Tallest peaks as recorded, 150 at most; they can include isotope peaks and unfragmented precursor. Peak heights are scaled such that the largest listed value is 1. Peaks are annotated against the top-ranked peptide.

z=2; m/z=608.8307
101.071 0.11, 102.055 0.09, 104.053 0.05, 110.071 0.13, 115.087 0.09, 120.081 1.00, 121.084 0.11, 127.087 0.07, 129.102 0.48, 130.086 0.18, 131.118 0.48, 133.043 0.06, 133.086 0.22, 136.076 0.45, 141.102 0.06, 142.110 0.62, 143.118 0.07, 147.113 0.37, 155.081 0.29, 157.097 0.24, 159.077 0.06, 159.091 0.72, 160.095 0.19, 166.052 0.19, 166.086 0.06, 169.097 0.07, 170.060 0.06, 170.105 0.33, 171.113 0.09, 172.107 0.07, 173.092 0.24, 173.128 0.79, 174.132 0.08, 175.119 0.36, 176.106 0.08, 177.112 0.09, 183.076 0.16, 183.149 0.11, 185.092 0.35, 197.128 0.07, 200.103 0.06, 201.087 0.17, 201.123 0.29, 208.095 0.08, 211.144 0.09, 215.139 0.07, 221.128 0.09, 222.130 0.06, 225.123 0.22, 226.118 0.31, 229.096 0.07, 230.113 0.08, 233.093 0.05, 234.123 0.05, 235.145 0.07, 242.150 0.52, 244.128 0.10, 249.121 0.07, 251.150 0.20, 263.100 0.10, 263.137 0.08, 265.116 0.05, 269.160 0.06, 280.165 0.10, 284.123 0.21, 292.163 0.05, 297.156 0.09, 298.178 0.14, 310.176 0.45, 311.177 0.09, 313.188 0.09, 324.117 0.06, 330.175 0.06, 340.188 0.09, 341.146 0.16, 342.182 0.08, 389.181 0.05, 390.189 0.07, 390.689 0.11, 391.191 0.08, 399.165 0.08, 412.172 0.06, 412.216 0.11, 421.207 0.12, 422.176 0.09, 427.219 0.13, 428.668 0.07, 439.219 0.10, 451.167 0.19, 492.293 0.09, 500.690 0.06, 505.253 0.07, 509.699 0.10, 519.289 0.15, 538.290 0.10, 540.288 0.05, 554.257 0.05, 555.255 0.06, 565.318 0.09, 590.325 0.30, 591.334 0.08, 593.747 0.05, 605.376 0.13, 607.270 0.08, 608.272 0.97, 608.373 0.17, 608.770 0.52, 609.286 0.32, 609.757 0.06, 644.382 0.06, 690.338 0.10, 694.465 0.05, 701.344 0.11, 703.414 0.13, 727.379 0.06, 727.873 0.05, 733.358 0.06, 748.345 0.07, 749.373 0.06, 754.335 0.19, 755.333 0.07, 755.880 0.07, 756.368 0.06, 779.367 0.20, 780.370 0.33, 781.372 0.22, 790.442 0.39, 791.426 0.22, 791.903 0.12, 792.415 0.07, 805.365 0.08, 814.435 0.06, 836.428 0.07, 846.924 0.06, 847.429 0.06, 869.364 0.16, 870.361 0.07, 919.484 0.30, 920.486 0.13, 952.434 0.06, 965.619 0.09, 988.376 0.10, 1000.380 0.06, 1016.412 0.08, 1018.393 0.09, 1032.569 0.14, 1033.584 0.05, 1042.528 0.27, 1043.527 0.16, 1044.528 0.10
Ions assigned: y1 +R at 175.119, y5 at 519.289, y6 +A at 590.325, y7 +L at 703.414, y8 +S at 790.442, y9 +E at 919.484, y10 +L at 1032.569, y11++ +P at 565.318, b2 +SP at 185.092, b3 +L at 298.178, b4 +E at 427.219, b3-H2O at 280.165, a2 at 157.097, immonium E at 102.055, y6 M+1 at 591.334, y9 M+1 at 920.486
Likeliest peptide: SPLESLASSAVR [99%]
Modifications: none | Molecular formula: C51H89N15O19 | Matched intensity: 13% | Bond coverage: 8 of 11 | Precursor neutral mass: 1215.647 Da | Cleavage: one end was not made by the enzyme | Order not fixed by the main ion series: S8-V11

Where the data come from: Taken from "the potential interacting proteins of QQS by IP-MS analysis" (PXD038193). Sampled organism(s): Arabidopsis thaliana. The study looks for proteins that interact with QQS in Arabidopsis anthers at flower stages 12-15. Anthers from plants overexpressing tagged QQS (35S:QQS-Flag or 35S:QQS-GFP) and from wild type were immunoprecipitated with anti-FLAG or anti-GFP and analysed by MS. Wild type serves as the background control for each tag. The sample: material: anthers; time: flower stage 12-15; genotype: QQS overexpression (35S:QQS-Flag); extract: anti-FLAG immunoprecipitation. Peptides were produced with trypsin as the protease. Instrument and fragmentation method: LTQ, HCD.